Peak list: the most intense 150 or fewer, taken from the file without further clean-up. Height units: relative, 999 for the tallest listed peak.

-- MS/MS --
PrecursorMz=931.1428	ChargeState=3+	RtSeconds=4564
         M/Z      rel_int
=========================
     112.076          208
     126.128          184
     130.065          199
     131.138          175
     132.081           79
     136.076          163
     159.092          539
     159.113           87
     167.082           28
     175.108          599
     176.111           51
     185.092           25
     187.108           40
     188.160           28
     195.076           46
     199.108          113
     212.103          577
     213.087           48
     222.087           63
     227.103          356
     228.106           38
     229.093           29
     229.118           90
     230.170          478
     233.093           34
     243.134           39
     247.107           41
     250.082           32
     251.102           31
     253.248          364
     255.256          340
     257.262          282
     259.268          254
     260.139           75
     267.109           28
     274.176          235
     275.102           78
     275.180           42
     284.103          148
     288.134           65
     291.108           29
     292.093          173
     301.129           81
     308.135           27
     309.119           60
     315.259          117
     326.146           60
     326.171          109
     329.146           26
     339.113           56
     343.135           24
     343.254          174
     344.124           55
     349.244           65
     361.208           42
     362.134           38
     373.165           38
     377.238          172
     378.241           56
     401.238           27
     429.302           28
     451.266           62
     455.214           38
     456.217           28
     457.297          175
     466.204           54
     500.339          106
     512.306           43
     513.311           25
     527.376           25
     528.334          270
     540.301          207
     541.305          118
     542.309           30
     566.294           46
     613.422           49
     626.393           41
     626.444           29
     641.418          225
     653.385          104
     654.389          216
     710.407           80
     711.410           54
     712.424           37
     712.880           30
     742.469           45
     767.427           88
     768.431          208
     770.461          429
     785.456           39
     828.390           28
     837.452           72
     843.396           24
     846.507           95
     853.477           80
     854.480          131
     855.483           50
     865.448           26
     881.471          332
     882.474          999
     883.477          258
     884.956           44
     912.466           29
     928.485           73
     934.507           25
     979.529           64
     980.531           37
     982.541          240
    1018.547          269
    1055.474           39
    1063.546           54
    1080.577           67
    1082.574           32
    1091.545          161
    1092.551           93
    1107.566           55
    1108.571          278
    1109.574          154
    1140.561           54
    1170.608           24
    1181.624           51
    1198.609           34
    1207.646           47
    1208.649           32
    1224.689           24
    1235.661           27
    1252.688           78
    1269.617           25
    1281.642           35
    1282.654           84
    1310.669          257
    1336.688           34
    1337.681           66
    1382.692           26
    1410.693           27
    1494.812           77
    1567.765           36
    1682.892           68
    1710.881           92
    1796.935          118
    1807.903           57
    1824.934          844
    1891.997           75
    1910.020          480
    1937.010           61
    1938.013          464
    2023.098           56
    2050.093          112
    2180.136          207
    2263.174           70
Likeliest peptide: [TMT6plex]-SK[TMT6plex]GDGDYELVNDVIFDDYLR
Match probability: 0.90
Modifications: a TMT 6/10/11-plex tag on the N-terminus and a TMT 6/10/11-plex tag on K2
Chemical formula: C119[13C]8H193N27[15N]2O41
Theoretical neutral mass: 2790.4118 Da
Error: -1.9 ppm
Cleavages seen: 8 of 19
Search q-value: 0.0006
Protein: Malate dehydrogenase [NADP], chloroplastic (P21528)
Precursor neutral mass: 2790.407 Da
Residues the ladder does not order: S1-D4, G5-D6, L9-V10, N11-I14, F15-D16, Y18-R20
What each peak is: 126.128: reporter ion | 131.138: reporter ion | 136.076: Imm-Y | 230.170: whole tag | 451.266: y(3) | 566.294: y(4) | 828.390: y(6) | 846.507: b(4) | 982.541: b(14) 2+ | 1018.547: b(6) | 1181.624: b(7) | 1269.617: y(10) | 1310.669: b(8)

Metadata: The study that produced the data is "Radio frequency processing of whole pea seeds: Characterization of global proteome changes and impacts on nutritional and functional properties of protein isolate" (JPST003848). The material is from Lathyrus oleraceus subsp. oleraceus. The sample: material: seed protein isolate. Digestion: trypsin. Mass spectrometer: Q Exactive.